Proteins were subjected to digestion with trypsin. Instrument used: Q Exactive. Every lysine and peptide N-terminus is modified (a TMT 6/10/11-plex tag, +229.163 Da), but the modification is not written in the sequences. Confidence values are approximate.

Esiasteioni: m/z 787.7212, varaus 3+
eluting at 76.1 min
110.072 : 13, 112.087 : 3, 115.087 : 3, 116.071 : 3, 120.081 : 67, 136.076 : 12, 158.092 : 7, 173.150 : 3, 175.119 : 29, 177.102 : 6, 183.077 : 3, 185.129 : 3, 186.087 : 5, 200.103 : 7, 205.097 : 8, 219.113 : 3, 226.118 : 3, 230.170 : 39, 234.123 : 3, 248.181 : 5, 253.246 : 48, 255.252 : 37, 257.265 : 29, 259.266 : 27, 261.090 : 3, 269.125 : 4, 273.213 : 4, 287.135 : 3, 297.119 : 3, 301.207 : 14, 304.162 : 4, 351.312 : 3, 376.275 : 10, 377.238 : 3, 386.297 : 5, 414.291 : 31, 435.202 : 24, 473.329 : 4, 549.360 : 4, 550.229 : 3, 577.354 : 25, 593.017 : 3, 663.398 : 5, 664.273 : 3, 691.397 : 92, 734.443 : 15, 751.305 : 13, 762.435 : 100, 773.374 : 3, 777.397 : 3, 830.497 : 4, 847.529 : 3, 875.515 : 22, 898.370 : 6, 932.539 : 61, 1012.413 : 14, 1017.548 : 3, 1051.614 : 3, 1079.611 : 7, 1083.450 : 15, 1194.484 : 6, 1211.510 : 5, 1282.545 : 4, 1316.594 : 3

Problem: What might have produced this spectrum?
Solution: ALYNALGFAQANFSNDMER
Match probability: 0.99

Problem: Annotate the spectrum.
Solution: {"y1": 175.119, "y2": 304.162, "y3": 435.202, "y4": 550.229, "y5": 664.273, "y6": 751.305, "y7": 898.370, "y8": 1012.413, "y9": 1083.450, "y10": 1211.510, "y11": 1282.545, "b1": 301.207, "b2": 414.291, "b3": 577.354, "b4": 691.397, "b5": 762.435, "b6": 875.515, "b7": 932.539, "b8": 1079.611, "y1-17": 158.092, "y2-17": 287.135, "y10-17": 1194.484, "a1": 273.213, "a2": 386.297, "a3": 549.360, "a4": 663.398, "a5": 734.443, "a6": 847.529, "a8": 1051.614, "GF-28 internal": 177.102, "AL internal": 185.129, "NA internal": 186.087, "AQ internal": 200.103, "GF internal": 205.097, "FA internal": 219.113, "ME internal": 261.090, "imm. R-17": 112.087, "imm. F": 120.081, "imm. Y": 136.076, "whole tag": 230.170}

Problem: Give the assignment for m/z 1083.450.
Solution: That's y9 at m/z 1083.450, in other words the last 9 residues (ANFSNDMER), charge 1+.

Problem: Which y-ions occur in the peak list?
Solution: y1, y2, y3, y4, y5, y6, y7, y8, y9, y10 and y11.

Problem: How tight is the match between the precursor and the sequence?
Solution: The expected m/z is 787.7213, making the error -0.2 ppm.

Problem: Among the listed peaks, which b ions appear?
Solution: b1, b2, b3, b4, b5, b6, b7 and b8.